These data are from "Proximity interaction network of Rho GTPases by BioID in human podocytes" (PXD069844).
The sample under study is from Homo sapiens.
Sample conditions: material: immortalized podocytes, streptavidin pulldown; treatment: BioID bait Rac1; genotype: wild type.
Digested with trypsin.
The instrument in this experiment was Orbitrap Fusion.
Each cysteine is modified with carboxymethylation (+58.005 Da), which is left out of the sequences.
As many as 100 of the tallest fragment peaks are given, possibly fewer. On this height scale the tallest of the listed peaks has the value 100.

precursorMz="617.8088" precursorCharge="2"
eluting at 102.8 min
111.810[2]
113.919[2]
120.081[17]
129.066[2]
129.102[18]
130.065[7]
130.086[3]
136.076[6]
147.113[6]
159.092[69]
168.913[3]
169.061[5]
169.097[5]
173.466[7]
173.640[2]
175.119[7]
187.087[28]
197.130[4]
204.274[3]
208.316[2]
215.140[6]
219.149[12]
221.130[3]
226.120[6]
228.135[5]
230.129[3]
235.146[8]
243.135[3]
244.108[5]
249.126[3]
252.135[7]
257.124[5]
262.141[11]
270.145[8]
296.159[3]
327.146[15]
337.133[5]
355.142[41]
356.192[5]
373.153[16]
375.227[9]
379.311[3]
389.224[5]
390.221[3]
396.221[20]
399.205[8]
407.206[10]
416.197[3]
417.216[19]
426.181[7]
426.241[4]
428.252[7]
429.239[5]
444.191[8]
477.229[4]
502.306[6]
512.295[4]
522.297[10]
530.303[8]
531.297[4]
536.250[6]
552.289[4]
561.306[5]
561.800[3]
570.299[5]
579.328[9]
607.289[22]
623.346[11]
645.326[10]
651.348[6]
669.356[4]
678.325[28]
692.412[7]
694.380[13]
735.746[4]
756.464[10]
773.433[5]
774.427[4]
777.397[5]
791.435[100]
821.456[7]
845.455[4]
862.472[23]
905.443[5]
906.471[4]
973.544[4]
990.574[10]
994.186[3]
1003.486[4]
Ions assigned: y1 +K at 147.113, y2 +D at 262.141, y3 +I at 375.227, y4 +F at 522.297, y5 +T at 623.346, y6 +A at 694.380, y7 +P at 791.435, y7(2+) at 396.221, y8 +A at 862.472, b3 +EGW at 373.153, b4 +A at 444.191, y1-H2O at 129.102, y1-NH3 at 130.086, b2-H2O at 169.061, b3-H2O at 355.142, b4-H2O at 426.181, a4 at 416.197, AP internal at 169.097, TF-CO internal at 221.130, GW internal at 244.108, TF internal at 249.126, PAT-H2O internal at 252.135, PAT internal at 270.145, PATF internal at 417.216, PATFI internal at 530.303, PATFID internal at 645.326, Imm-F at 120.081, Imm-W at 159.092
Proposed peptides:
* EGWAPATFIDK - high
PTMs: none; Monoisotopic mass: 1233.6030 Da; Error: +0.0 ppm; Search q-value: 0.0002; Source protein: SH3 and PX domain-containing protein 2B (SH3PXD2B, A1X283); Order not fixed by the main ion series: E1-W3